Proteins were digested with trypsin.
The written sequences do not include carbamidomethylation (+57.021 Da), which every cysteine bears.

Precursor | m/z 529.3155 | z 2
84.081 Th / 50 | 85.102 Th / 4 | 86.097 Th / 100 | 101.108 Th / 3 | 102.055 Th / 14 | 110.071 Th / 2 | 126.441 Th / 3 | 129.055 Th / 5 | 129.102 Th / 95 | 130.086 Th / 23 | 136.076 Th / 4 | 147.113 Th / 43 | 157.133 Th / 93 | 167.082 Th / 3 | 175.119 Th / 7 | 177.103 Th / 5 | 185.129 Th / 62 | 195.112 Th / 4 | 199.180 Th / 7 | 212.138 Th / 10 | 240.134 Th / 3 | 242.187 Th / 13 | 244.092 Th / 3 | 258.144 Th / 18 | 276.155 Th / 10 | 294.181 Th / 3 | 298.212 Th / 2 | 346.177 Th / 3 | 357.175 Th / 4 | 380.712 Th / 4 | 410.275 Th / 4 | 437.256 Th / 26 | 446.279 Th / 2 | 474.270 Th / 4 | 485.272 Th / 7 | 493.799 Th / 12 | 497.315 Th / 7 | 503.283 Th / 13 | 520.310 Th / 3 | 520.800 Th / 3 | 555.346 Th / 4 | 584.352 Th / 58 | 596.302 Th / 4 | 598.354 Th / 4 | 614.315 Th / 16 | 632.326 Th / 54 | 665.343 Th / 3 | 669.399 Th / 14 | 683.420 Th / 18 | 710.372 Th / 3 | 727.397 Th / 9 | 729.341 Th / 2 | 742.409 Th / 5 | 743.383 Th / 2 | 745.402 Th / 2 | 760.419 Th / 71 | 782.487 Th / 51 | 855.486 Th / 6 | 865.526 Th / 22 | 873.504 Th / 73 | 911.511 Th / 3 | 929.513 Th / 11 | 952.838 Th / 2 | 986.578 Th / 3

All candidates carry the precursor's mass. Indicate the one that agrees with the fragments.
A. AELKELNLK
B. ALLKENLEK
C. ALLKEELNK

Answer: B

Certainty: confident
Assignments:
147.113	y1 +K
276.155	y2 +E
503.283	y4 +NL
632.326	y5 +E
760.419	y6 +K
380.712	y6++
873.504	y7 +L
437.256	y7++
986.578	y8 +L
493.799	y8++
185.129	b2 +AL
298.212	b3 +L
555.346	b5 +KE
669.399	b6 +N
782.487	b7 +L
911.511	b8 +E
129.102	y1-H2O
130.086	y1-NH3
258.144	y2-H2O
485.272	y4-H2O
614.315	y5-H2O
742.409	y6-H2O
743.383	y6-NH3
855.486	y7-H2O
157.133	a2
520.310	precursor-H2O++
520.800	precursor-NH3++
242.187	internal LK
244.092	internal EN
357.175	internal ENL
84.081	imm(K-NH3)
86.097	imm(L/I)
101.108	imm(K)
102.055	imm(E)